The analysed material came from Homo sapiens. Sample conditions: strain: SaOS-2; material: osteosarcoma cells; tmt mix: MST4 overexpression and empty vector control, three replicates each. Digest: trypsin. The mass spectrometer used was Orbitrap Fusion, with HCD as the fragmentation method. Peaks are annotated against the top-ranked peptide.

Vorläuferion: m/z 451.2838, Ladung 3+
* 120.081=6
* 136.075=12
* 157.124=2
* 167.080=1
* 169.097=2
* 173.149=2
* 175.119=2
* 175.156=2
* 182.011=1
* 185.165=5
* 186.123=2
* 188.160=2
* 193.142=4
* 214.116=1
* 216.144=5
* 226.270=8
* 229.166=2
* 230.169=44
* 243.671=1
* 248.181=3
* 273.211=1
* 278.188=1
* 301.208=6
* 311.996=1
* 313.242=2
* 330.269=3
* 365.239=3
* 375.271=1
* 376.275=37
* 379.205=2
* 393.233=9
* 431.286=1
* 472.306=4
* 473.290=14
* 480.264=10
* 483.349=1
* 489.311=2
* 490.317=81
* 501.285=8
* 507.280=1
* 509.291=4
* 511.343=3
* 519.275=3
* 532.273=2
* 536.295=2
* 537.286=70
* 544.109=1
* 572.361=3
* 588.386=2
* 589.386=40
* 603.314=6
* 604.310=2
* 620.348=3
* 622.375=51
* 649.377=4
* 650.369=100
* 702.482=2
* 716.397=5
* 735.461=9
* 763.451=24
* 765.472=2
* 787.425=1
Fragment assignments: y1 at 376.28, y2 at 490.32, y3 at 589.39, b1 at 393.23, b2 at 480.26, b3 at 537.29, b4 at 650.37, b5 at 763.45, y2-H2O at 472.31, y2-NH3 at 473.29, y3-NH3 at 572.36, b3-H2O at 519.28, a1 at 365.24, a3 at 509.29, a4 at 622.38, a5 at 735.46, int(VN-CO) at 186.12, int(VN) at 214.12, Y immonium at 136.08, cleaved tag at 230.17
Candidates, best first:
  (tmt)-YSGLIVNK(tmt), 0.99
Formula: C57[13C]8H108N12[15N]2O16
Precursor mass error: +1.4 ppm
Share of listed intensity explained: 82%
Bonds covered: 7 of 7
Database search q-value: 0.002
Protein match: Dipeptidyl peptidase 9 (DPP9, Q86TI2)
Location: 44-51
Precursor neutral mass: 1350.830 Da